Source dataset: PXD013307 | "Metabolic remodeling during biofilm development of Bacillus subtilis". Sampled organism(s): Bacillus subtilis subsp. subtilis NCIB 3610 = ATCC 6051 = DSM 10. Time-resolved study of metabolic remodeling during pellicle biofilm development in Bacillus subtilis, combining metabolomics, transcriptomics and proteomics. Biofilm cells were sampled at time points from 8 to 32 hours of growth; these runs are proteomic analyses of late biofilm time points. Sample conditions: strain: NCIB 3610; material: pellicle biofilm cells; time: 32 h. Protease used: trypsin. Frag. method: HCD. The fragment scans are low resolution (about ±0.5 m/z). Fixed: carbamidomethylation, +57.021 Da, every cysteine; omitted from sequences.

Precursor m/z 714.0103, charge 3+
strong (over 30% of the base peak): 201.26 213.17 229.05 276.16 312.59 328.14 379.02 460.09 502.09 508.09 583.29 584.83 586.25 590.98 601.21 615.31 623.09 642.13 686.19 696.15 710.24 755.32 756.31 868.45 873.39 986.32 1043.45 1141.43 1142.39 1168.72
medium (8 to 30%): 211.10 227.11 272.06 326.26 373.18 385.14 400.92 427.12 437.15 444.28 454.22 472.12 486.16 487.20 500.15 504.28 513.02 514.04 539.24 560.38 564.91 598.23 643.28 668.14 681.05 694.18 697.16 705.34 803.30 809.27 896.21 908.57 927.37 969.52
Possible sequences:
1. M(ox)QPLVGIIMGSTSDWETMK (confidence 0.99)
Modifications: oxidation on M1
Molecular formula: C92H150N22O30S3
Calculated monoisotopic mass: 2139.0050 Da
Precursor mass error: +1.9 ppm
Intensity explained: 29%
Bond coverage: 12 of 18
From protein: N5-carboxyaminoimidazole ribonucleotide mutase (purE, P12044)
Precursor neutral mass: 2139.009 Da
Residues the ladder does not order: M1-Q2, V5-G6, G10-T12, T17-K19
Fragment annotation: 755.32 (b7), 1141.43 (y10), 642.13 (b6), 1142.39 (y10 isotope), 379.02 (y3), 756.31 (b7 isotope), 868.45 (b8), 508.09 (y4), 623.09 (b12++), 276.16 (b2), 486.16 (b4), 643.28 (b6 isotope), 896.21 (y7), 500.15 (b9++), 694.18 (y5), 809.27 (y6), 373.18 (b3)